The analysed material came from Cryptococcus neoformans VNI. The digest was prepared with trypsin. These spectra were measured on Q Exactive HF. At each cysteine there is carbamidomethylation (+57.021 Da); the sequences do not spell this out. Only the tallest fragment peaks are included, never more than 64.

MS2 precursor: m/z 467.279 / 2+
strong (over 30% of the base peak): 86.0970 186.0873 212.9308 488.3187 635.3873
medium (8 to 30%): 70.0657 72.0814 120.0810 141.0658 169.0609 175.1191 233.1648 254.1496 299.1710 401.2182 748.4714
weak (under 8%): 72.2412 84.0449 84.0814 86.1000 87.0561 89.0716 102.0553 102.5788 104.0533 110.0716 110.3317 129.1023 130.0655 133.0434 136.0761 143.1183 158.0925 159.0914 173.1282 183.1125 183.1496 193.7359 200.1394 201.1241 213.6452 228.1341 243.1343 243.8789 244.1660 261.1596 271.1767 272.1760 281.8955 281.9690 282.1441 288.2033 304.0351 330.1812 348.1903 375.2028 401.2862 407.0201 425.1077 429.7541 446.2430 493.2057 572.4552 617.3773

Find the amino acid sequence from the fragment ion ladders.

Precursor m/z 467.279 at 2+ works out to 932.543 Da neutral mass.

y series, C-terminal residue first, counted from water plus a proton (19.018):
y1 175.1191: +156.1013 = R
y2 288.2033: +113.0842 = L/I
y3 401.2862: +113.0829 = L/I
y4 488.3187: +87.0325 = S
y5 635.3873: +147.0686 = F
y6 748.4714: +113.0841 = L/I
Whole peptide (MH+) minus the last y ion: 185.08 = perhaps A + N, or G + Q (order unknown)

Starting from a proton (1.007), the b series reads from the N-terminus:
b2 186.0873: +185.0800 = perhaps A + N, or G + Q (order unknown)
b3 299.1710: +113.0837 = L/I
b4 446.2430: +147.0720 = F

That gives <185.0800>LFSLLR; these steps do not settle the rest. Any L could be I.

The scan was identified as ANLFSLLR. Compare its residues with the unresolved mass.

185.0800 Da is AN, whose residues add up to 185.080.
Peptide mass: 932.544 Da (calculated).

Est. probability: 99%
Peaks accounted for: 186.0873 = b2, 488.3187 = y4, 86.0970 = L/I immonium, 635.3873 = y5, 120.0810 = F immonium, 748.4714 = y6, 299.1710 = b3, 169.0609 = b2-NH3, 175.1191 = y1, 233.1648 = internal LF-CO, 158.0925 = a2, 401.2862 = y3, 288.2033 = y2, 200.1394 = internal NL-CO, 271.1767 = a3, 282.1441 = b3-NH3, 228.1341 = internal NL, 173.1282 = internal SL-CO, 201.1241 = internal SL, 375.2028 = internal NLF, 183.1125 = internal SL-H2O, 87.0561 = N immonium, 330.1812 = internal LFS-H2O, 261.1596 = internal LF, 446.2430 = b4, 617.3773 = y5-H2O, 348.1903 = internal LFS